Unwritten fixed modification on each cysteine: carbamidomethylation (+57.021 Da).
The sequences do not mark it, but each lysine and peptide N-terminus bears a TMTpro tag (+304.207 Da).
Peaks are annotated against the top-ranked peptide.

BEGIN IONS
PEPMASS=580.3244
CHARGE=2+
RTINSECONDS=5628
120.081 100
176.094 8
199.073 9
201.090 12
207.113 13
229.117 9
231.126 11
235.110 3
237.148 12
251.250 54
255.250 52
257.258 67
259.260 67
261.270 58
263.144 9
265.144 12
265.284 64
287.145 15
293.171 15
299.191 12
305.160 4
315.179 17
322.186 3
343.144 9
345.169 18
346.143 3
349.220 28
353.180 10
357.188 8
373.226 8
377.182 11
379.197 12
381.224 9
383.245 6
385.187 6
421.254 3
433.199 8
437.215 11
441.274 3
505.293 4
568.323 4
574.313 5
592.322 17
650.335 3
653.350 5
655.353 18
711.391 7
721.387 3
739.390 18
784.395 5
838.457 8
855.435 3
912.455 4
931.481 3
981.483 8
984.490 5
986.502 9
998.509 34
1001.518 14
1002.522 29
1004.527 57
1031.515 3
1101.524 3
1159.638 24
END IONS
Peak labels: imm. F 120.081, precursor 1159.638, y5 655.353, b4 739.390, b3 592.322, b5 838.457, a4 711.391, b3-H2O 574.313, y6 784.395, y4 568.323, b2 505.293, y2-NH3 305.160, b4-H2O 721.387, y2 322.186, y3 421.254
Sequence: AESFVFR
Match confidence: 0.99
Formula: C48[13C]7H83N11[15N]2O14; Calculated mass: 1158.6358 Da; Error: -1.3 ppm; Cleavages seen: 5 of 6; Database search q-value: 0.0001; Observed mass: 1158.634 Da

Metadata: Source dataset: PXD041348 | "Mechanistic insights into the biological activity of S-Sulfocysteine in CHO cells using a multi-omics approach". The material is from Cricetulus griseus. The sample: run type: fraction series; strain: CHO-K1 GS; material: cells; extract: tryptic peptides, high pH reversed-phase fraction; fraction: fraction 3. The proteins were cleaved with trypsin. Spectra were acquired on timsTOF Pro.